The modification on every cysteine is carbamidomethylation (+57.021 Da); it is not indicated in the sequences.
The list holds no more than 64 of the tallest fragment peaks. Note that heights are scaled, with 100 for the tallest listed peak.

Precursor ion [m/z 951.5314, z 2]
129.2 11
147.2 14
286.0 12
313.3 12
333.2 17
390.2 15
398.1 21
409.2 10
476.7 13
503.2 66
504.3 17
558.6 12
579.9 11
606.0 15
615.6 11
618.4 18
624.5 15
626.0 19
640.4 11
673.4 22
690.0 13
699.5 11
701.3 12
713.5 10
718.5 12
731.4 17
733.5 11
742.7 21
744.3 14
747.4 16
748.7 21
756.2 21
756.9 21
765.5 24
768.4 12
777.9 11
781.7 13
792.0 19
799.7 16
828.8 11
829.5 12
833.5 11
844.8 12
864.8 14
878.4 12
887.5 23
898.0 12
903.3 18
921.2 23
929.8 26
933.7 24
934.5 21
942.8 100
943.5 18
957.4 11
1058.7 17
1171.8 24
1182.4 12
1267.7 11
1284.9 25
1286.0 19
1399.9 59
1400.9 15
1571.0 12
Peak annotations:
* 147.2 = y1
* 333.2 = y3
* 503.2 = y5
* 618.4 = y6
* 731.4 = y7
* 1058.7 = b9
* 1171.8 = b10
* 1284.9 = b11
* 1399.9 = b12
* 129.2 = y1-H2O
* 713.5 = y7-H2O
* 1267.7 = b11-NH3
* 942.8 = prec-H2O²⁺
* 504.3 = y5 M+1
* 1286.0 = b11 M+1
* 1400.9 = b12 M+1
Best hit: VRIEKETTTIIDGLGEK
Confidence in the match: 98%
PTMs: none
Molecular formula: C82H144N22O29
Mass error: +0.7 ppm
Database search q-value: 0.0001
Precursor neutral mass: 1901.048 Da

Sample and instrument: Sample source (organism): Methylorubrum extorquens PA1. Proteolysis: trypsin. Acquired on Orbitrap Fusion with HCD. Fragments were measured at unit resolution, so match them within 0.5 m/z.